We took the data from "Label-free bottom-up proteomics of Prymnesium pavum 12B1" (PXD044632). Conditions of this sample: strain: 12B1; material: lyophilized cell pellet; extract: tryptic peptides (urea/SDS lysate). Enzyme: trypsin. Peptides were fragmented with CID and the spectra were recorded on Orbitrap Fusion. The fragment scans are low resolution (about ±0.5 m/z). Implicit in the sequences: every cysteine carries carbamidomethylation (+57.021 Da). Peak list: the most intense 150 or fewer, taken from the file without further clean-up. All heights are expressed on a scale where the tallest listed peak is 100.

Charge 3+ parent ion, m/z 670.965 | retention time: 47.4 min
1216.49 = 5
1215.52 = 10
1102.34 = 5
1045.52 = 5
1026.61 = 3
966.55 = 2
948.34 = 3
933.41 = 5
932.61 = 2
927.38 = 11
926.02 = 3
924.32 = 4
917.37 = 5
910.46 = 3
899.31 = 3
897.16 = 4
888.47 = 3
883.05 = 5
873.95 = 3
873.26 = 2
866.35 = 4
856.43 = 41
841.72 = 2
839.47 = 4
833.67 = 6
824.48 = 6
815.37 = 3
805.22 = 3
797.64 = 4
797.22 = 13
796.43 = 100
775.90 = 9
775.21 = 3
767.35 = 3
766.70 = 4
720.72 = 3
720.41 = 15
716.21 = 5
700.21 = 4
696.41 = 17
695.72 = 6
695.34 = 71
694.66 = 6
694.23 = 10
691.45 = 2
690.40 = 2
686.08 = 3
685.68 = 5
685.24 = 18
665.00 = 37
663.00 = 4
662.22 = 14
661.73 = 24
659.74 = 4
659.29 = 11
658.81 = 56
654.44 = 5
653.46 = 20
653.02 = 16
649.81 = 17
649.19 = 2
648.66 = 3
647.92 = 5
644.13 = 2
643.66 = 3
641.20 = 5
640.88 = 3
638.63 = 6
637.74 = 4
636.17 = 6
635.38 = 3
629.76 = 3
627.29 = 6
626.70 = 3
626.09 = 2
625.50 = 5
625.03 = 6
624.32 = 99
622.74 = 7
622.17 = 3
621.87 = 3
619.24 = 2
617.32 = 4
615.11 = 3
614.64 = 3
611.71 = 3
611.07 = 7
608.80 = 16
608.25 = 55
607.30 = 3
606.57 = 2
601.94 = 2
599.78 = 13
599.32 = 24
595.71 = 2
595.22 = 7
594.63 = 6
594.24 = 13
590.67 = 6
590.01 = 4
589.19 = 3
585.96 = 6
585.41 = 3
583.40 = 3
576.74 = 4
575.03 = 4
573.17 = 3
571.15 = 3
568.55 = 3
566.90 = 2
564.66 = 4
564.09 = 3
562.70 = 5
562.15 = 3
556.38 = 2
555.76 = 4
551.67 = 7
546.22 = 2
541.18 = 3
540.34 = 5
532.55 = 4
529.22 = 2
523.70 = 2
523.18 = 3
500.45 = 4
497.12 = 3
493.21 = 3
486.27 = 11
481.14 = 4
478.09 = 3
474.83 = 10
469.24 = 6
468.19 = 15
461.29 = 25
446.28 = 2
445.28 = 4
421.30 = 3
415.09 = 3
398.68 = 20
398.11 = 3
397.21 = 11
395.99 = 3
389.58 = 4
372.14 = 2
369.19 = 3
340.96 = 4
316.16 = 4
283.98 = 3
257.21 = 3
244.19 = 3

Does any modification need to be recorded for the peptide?
No reportable modification.

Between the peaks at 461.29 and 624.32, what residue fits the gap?
Difference 163.03, in line with tyrosine (Y) (residue mass 163.06).

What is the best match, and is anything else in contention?
GADQKAEDDDGLTAYDQAK [0.99]

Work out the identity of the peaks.
461.29  y4+
624.32  y5+
695.34  y6+
796.43  y7+
398.68  y7++
966.55  y9+
244.19  b3+
372.14  b4+
815.37  b8+
1045.52  b10+
1215.52  b12+
608.25  b12++
658.81  b13++
694.23  b14++
775.90  b15++
474.83  y9-H2O++
649.81  b13-H2O++
685.24  b14-H2O++
665.00  p-H2O+++
1216.49  b12+ M+1

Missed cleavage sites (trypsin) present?
1; cleavage was missed after K5.

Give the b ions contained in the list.
b3, b4, b8, b10, b12, b13, b14 and b15.